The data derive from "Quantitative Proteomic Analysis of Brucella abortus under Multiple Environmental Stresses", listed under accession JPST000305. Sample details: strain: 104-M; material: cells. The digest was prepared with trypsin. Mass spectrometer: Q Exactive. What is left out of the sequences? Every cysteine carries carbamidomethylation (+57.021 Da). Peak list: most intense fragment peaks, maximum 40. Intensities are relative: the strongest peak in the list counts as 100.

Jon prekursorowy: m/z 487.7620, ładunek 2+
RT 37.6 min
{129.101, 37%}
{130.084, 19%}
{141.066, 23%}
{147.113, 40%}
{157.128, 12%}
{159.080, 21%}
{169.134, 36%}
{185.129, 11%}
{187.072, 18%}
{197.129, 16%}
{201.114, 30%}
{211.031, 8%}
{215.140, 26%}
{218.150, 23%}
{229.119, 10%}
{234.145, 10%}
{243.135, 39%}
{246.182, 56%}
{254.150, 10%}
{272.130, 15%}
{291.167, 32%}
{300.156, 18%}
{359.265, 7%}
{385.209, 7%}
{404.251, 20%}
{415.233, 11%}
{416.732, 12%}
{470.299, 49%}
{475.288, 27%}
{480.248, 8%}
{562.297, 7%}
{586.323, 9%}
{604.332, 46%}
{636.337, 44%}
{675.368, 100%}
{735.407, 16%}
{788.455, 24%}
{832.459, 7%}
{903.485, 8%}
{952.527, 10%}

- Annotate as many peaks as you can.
  147.11 [y1], 234.15 [y2], 291.17 [y3], 404.25 [y4], 475.29 [y5], 604.33 [y6], 675.37 [y7], 788.46 [y8], 903.49 [y9], 187.07 [b2], 300.16 [b3], 129.10 [y1-18], 586.32 [y6-18], 185.13 [internal-IA], 229.12 [internal-DI], 385.21 [internal-IAEA]

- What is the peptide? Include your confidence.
  ADIAEALGSK (confidence 99%)